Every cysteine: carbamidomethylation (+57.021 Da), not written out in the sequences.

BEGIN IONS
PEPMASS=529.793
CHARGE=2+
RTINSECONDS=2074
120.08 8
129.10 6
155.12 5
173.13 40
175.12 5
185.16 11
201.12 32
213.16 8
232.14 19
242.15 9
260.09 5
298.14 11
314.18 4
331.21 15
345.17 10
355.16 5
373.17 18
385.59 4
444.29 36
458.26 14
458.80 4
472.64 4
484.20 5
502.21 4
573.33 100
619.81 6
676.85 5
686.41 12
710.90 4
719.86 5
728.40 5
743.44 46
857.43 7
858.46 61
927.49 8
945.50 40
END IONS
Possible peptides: {"LSDGIEIVGR": "near certain, 99%"}
Mods: none | Chemical formula: C45H79N13O16 | Intensity explained: 84% | Cleavages seen: 9 of 9 | Taxon: Mycolicibacterium smegmatis | Measured neutral mass: 1057.571 Da | Stretches of unproven order: none
Explained peaks: y1 at 175.12; y2 at 232.14; y3 at 331.21; y4 at 444.29; y5 at 573.33; y6 at 686.41; y7 at 743.44; y8 at 858.46; y9 at 945.50; b2 at 201.12; b4 at 373.17; y3-NH3 at 314.18; y9-H2O at 927.49; b3-H2O at 298.14; b4-H2O at 355.16; a2 at 173.13; a4 at 345.17; internal-IV-CO at 185.16; internal-IV at 213.16; internal-SDG at 260.09

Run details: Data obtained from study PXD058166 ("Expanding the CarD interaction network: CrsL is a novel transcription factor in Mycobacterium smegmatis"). Taxon: Mycolicibacterium smegmatis. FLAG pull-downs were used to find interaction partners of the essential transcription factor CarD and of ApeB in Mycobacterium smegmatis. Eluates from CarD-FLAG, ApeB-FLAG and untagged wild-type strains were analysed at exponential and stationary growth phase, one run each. Sample details: material: cells; genotype: ApeB-FLAG; treatment: anhydrotetracycline induction; dose: 10 ng/mL anhydrotetracycline; time: stationary phase (24 h); medium: Middlebrook 7H9 with 0.2% glycerol and 0.05% Tween 80; extract: anti-FLAG immunoprecipitation eluate. Proteolysis: trypsin. Spectra were recorded on Orbitrap Fusion Lumos using HCD fragmentation.